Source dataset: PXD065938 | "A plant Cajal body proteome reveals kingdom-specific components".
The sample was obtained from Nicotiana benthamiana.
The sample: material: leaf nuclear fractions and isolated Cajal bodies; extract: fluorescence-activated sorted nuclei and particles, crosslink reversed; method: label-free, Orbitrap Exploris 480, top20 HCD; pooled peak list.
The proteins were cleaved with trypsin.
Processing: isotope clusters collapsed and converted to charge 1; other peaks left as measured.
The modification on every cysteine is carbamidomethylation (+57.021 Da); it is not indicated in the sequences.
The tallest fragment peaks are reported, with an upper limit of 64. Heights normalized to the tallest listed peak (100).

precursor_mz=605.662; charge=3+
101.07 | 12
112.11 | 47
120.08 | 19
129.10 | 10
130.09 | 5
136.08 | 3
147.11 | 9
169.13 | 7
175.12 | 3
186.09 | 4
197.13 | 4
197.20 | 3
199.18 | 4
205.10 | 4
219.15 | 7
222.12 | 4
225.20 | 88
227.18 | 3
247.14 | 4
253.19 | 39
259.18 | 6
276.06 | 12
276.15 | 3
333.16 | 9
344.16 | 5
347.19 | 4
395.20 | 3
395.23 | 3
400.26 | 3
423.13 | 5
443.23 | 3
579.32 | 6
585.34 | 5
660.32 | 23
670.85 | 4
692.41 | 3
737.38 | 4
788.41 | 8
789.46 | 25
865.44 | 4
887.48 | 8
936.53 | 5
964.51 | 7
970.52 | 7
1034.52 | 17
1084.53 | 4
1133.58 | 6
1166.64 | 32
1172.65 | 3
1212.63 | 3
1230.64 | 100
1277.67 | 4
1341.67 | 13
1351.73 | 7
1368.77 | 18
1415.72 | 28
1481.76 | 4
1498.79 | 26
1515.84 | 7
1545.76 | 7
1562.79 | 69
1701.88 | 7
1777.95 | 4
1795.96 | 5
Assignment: [Delta:H(2)C(2)]-LLFGQPVM[Oxidation]VKPSEAEK
Match probability: 0.80
Other possibilities: none in contention
Annotation:
101.07 | 12 = imm Q
112.11 | 47 = a1
120.08 | 19 = imm F
129.10 | 10 = y1-H2O
130.09 | 5 = y1-NH3
136.08 | 3 = unassigned
147.11 | 9 = y1
169.13 | 7 = int(PV-CO)
175.12 | 3 = unassigned
186.09 | 4 = int(GQ)
197.13 | 4 = int(PV)
197.20 | 3 = unassigned
199.18 | 4 = unassigned
205.10 | 4 = int(FG)
219.15 | 7 = unassigned
222.12 | 4 = unassigned
225.20 | 88 = a2
227.18 | 3 = unassigned
247.14 | 4 = unassigned
253.19 | 39 = b2
259.18 | 6 = unassigned
276.06 | 12 = unassigned
276.15 | 3 = y2
333.16 | 9 = int(FGQ)
344.16 | 5 = int(PVM[Oxidation])
347.19 | 4 = y3
395.20 | 3 = unassigned
395.23 | 3 = unassigned
400.26 | 3 = b3
423.13 | 5 = unassigned
443.23 | 3 = int(PVM[Oxidation]V)
579.32 | 6 = unassigned
585.34 | 5 = b5
660.32 | 23 = y6
670.85 | 4 = y12-H2O^2
692.41 | 3 = unassigned
737.38 | 4 = unassigned
788.41 | 8 = y7
789.46 | 25 = unassigned
865.44 | 4 = unassigned
887.48 | 8 = y8
936.53 | 5 = unassigned
964.51 | 7 = unassigned
970.52 | 7 = y9-CH4SO
1034.52 | 17 = y9
1084.53 | 4 = unassigned
1133.58 | 6 = y10
1166.64 | 32 = y11-CH4SO
1172.65 | 3 = unassigned
1212.63 | 3 = y11-H2O
1230.64 | 100 = y11
1277.67 | 4 = unassigned
1341.67 | 13 = y12-NH3
1351.73 | 7 = y13-CH4SO
1368.77 | 18 = unassigned
1415.72 | 28 = y13
1481.76 | 4 = unassigned
1498.79 | 26 = y14-CH4SO
1515.84 | 7 = unassigned
1545.76 | 7 = y14-NH3
1562.79 | 69 = y14
1701.88 | 7 = unassigned
1777.95 | 4 = unassigned
1795.96 | 5 = unassigned